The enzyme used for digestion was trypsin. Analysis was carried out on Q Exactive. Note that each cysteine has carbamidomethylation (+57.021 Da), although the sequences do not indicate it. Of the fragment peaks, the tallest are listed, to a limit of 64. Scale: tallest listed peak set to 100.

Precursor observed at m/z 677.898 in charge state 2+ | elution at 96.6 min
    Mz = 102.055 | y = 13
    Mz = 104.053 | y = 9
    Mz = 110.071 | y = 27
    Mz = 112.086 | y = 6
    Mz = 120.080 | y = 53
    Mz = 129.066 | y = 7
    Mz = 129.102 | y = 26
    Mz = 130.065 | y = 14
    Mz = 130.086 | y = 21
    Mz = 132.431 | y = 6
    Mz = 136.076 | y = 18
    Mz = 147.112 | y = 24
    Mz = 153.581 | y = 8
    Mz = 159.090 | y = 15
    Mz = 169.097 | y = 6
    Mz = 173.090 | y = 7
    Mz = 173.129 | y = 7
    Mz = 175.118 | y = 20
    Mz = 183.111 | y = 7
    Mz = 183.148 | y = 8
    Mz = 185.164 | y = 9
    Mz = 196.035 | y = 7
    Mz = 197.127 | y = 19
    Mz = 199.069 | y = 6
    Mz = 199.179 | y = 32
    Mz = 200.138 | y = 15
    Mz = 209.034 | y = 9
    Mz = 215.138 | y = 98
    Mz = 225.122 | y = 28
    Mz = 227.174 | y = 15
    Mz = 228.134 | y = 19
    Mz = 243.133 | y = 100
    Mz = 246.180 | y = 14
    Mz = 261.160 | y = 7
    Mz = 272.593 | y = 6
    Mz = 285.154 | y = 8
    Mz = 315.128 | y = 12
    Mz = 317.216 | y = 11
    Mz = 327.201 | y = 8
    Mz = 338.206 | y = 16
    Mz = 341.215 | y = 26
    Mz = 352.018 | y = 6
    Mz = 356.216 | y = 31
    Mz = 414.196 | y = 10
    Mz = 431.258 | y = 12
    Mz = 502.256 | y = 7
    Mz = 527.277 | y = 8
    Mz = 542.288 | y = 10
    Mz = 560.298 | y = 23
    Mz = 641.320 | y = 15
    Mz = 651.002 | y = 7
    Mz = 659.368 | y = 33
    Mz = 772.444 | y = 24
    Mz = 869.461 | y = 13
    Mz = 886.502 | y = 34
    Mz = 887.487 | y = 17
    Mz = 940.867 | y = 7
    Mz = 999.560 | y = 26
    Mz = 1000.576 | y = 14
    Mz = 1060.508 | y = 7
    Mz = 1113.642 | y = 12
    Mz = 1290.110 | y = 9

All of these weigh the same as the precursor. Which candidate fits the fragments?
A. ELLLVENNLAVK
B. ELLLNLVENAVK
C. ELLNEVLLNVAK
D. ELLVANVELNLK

Which one? B, ELLLNLVENAVK.

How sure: confident, 99%
Fragment matches: 147.112 = y1, 246.180 = y2, 317.216 = y3, 431.258 = y4, 560.298 = y5, 659.368 = y6, 772.444 = y7, 886.502 = y8, 243.133 = b2, 356.216 = b3, 129.102 = y1-H2O, 130.086 = y1-NH3, 542.288 = y5-H2O, 869.461 = y8-NH3, 225.122 = b2-H2O, 338.206 = b3-H2O, 102.055 = a1, 215.138 = a2, 199.179 = int(LL-CO), 200.138 = int(LN-CO), 227.174 = int(LL), 228.134 = int(LN), 285.154 = int(NAV), 315.128 = int(ENA), 327.201 = int(NLV), 341.215 = int(LLN), 414.196 = int(VENA)